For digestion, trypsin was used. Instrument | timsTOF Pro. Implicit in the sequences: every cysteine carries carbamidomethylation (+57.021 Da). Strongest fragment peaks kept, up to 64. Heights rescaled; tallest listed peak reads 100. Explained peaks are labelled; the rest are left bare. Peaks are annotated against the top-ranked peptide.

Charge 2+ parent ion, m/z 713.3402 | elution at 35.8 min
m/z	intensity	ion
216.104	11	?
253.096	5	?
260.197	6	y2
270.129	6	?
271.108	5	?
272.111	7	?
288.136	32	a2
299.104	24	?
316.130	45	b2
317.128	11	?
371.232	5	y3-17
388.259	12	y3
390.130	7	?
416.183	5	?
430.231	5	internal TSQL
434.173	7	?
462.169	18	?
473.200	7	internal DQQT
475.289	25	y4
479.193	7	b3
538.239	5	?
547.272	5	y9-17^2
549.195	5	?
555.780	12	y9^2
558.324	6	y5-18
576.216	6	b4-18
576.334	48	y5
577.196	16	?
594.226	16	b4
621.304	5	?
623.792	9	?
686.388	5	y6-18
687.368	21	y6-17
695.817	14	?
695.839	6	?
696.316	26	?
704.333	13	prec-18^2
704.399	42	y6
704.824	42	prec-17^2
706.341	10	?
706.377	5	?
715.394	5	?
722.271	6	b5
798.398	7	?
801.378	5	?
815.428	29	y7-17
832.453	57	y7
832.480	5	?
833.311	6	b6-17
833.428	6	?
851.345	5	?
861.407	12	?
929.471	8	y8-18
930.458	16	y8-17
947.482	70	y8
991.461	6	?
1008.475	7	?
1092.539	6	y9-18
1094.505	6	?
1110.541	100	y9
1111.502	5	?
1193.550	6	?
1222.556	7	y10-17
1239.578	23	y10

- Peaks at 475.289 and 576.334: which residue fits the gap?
  The interval measures 101.045 and matches threonine (T), residue mass 101.048.

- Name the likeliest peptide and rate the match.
  WEYDQQTSQLK
Confidence in the match: confident
Not ruled out: none

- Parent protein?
  Polypeptide N-acetylgalactosaminyltransferase (EDS130_LOCUS38933, A0A815P1M5, Adineta ricciae), residues 602 to 612; the same sequence is also encoded elsewhere (other genes: 2).

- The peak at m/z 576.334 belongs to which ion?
  The signal at m/z 576.334 corresponds to y5, namely the last 5 residues (TSQLK), charge 1+.